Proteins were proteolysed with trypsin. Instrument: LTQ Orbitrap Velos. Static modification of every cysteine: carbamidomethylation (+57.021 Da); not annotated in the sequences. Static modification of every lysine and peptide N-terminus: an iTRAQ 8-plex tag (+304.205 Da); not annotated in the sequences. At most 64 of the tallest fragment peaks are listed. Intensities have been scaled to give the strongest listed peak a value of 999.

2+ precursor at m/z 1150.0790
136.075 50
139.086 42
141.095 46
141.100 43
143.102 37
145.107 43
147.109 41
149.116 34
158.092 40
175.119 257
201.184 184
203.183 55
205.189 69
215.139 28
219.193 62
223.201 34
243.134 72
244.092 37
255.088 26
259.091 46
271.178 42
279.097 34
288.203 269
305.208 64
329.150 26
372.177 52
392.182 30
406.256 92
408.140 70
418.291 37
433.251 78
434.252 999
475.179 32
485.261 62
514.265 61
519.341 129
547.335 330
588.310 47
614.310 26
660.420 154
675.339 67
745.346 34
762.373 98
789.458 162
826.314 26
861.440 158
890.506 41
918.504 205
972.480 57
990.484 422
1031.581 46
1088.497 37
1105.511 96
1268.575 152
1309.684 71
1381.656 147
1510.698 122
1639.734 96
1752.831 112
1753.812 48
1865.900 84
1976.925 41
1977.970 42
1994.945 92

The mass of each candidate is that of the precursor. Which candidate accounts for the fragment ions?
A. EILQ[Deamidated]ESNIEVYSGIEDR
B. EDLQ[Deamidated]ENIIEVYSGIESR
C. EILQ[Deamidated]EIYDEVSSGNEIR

Candidate C. A count of matched b and y ions gives 11 for A, 3 for B and 21 for C.

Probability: 99%
Explained peaks: b1 = 434.252 | y9 = 990.484 | b2 = 547.335 | y2 = 288.203 | y1 = 175.119 | b5 = 918.504 | b4 = 789.458 | y8 = 861.440 | b3 = 660.420 | y11 = 1268.575 | y12 = 1381.656 | a2 = 519.341 | y13 = 1510.698 | y15 = 1752.831 | y7 = 762.373 | y10 = 1105.511 | y14 = 1639.734 | b15-17 = 1994.945 | a1 = 406.256 | y16 = 1865.900 | int(LQ[Deamidated]) = 243.134 | b8 = 1309.684 | int(YDE) = 408.140 | y6 = 675.339 | int(ILQ[Deamidated]E) = 485.261 | y4-17 = 514.265 | y9-18 = 972.480 | int(LQ[Deamidated]E) = 372.177 | imm Y = 136.075 | y5 = 588.310 | int(Q[Deamidated]E) = 259.091 | b6 = 1031.581 | y2-17 = 271.178 | a5 = 890.506 | y1-17 = 158.092 | int(NE) = 244.092 | y10-17 = 1088.497 | y7-17 = 745.346 | int(YD) = 279.097 | int(IYD) = 392.182 | int(LQ[Deamidated]-28) = 215.139